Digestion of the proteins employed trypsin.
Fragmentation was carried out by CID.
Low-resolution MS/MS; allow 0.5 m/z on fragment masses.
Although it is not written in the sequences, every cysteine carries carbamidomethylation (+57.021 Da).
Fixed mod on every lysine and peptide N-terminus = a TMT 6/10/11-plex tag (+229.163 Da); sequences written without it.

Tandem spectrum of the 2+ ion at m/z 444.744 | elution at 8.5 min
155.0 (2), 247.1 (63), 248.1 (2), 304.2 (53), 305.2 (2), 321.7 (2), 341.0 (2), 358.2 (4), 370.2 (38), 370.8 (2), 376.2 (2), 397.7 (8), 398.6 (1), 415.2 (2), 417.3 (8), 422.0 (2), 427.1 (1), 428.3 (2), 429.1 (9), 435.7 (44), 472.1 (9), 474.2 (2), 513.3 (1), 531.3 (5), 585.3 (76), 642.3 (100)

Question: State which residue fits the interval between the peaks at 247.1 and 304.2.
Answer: The difference is 57.1, which corresponds to glycine (G), residue mass 57.0.

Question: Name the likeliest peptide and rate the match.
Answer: QGGLGPM [near certain, 99%]

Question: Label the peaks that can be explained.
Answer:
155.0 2 ?
247.1 63 y2
248.1 2 ?
304.2 53 y3
305.2 2 ?
321.7 2 ?
341.0 2 ?
358.2 4 b1
370.2 38 ?
370.8 2 ?
376.2 2 ?
397.7 8 ?
398.6 1 ?
415.2 2 b2
417.3 8 y4
422.0 2 ?
427.1 1 ?
428.3 2 ?
429.1 9 ?
435.7 44 prec-H2O++
472.1 9 b3
474.2 2 ?
513.3 1 ?
531.3 5 y6
585.3 76 b4
642.3 100 b5

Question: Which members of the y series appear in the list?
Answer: y2, y3, y4 and y6.